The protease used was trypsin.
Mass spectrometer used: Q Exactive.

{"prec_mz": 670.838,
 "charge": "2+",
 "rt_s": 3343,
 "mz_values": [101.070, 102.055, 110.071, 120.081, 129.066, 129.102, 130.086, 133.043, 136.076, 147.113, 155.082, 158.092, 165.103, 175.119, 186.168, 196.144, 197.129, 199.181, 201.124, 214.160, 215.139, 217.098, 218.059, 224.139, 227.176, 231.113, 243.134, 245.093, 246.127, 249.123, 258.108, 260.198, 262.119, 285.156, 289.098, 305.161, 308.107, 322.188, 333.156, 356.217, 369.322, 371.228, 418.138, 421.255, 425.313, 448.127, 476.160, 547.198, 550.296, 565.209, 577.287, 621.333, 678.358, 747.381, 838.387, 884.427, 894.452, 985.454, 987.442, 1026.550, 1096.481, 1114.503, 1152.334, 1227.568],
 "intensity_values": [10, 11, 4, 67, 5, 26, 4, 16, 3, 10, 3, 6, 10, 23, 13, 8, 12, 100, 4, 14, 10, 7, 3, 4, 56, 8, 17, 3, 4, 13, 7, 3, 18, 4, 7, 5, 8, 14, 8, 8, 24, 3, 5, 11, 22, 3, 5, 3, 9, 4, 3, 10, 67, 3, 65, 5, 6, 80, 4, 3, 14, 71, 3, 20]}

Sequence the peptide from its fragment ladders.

Precursor m/z 670.838 at 2+ works out to 1339.661 Da neutral mass.

The y ions, taken from the C-terminus, build up from water plus a proton (19.018):
y1 175.119: +156.101 = R
y2 322.188: +147.069 = F
y3 421.255: +99.067 = V
y4 550.296: +129.041 = E
y5 621.333: +71.037 = A
y6 678.358: +57.025 = G
y7 838.387: +160.029 = C(+57.02)
y8 985.454: +147.067 = F
y9 1114.503: +129.049 = E
y10 1227.568: +113.065 = L/I
Gap between the last y ion and the whole peptide (MH+): 113.10 = L/I

b series, read from the N-terminus, starting from a proton (1.007):
b2 227.176: +226.169 = a mass that would fit L/I + L/I
b3 356.217: +129.041 = E

Matched peptide: ILEFC[Carbamidomethyl]GAEVFR. Calculated mass: 1339.659 Da. The steps do not tell L from I, so the letters chosen there are not shown by the ladders.

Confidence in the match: near certain
Matched peaks: internal-GA-CO = 101.070 | Imm-E = 102.055 | Imm-F = 120.081 | internal-GA = 129.066 | Imm-C(cam) = 133.043 | y1-NH3+ = 158.092 | y1+ = 175.119 | a2+ = 199.181 | internal-LE-CO = 215.139 | internal-C[Carbamidomethyl]G = 218.059 | b2+ = 227.176 | internal-LE = 243.134 | internal-GAE = 258.108 | internal-C[Carbamidomethyl]GA = 289.098 | y2-NH3+ = 305.161 | internal-FC[Carbamidomethyl] = 308.107 | y2+ = 322.188 | b3+ = 356.217 | internal-C[Carbamidomethyl]GAE = 418.138 | y3+ = 421.255 | y4+ = 550.296 | y5+ = 621.333 | y6+ = 678.358 | y7+ = 838.387 | y8+ = 985.454 | y9-H2O+ = 1096.481 | y9+ = 1114.503 | y10+ = 1227.568